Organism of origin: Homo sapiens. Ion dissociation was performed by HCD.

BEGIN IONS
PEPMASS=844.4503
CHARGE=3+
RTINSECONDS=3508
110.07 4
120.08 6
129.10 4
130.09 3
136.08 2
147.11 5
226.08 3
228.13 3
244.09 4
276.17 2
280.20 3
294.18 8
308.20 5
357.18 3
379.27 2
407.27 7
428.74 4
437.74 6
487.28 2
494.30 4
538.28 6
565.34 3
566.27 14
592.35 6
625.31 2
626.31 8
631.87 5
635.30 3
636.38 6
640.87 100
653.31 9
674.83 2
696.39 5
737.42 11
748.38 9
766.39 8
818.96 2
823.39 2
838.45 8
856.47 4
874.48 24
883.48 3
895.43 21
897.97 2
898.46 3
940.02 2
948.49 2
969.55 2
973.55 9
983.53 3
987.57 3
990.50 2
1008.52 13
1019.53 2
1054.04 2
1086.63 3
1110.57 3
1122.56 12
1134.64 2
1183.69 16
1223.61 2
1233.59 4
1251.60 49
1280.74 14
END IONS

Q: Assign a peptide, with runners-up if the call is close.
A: [Gln->pyro-Glu]-QLGFHSIELNEPPLVHTAASLFK
Certainty: 99%

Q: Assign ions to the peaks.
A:
- imm. H, 110.07
- imm. F, 120.08
- y1-H2O, 129.10
- y1-NH3, 130.09
- y1, 147.11
- NE-H2O internal, 226.08
- LN internal, 228.13
- NE internal, 244.09
- y2-H2O, 276.17
- y2, 294.18
- PPL internal, 308.20
- ELN internal, 357.18
- y3, 407.27
- y8-H2O++, 428.74
- y8++, 437.74
- y9++, 487.28
- y4, 494.30
- a5, 538.28
- y5, 565.34
- b5, 566.27
- y11++, 592.35
- a6, 625.31
- b11++, 626.31
- y12-H2O++, 631.87
- b6-H2O, 635.30
- y6, 636.38
- y12++, 640.87
- b6, 653.31
- b12++, 674.83
- y13-H2O++, 696.39
- y7, 737.42
- b7-H2O, 748.38
- b7, 766.39
- y15++, 818.96
- prec-H2O+++, 838.45
- y8-H2O, 856.47
- y8, 874.48
- y16++, 883.48
- b8, 895.43
- b16++, 897.97
- b16++ M+1, 898.46
- y17++, 940.02
- b17++, 948.49
- y9, 973.55
- y18++, 983.53
- b9-H2O, 990.50
- b9, 1008.52
- b19++, 1019.53
- b20-H2O++, 1054.04
- y10, 1086.63
- b21-H2O++, 1110.57
- b10, 1122.56
- y11, 1183.69
- a11, 1223.61
- b11-H2O, 1233.59
- b11, 1251.60
- y12, 1280.74

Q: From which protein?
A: Proteasome subunit beta type-6 (PSMB6, P28072), residues 96 to 118.

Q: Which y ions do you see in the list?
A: y1, y2, y3, y4, y5, y6, y7, y8, y9, y10, y11, y12, y15, y16, y17 and y18.

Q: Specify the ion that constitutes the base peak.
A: m/z 640.87 represents y12++, namely the last 12 residues (PPLVHTAASLFK), charge 2+.

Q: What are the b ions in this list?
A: b5, b6, b7, b8, b9, b10, b11, b12, b16, b17 and b19.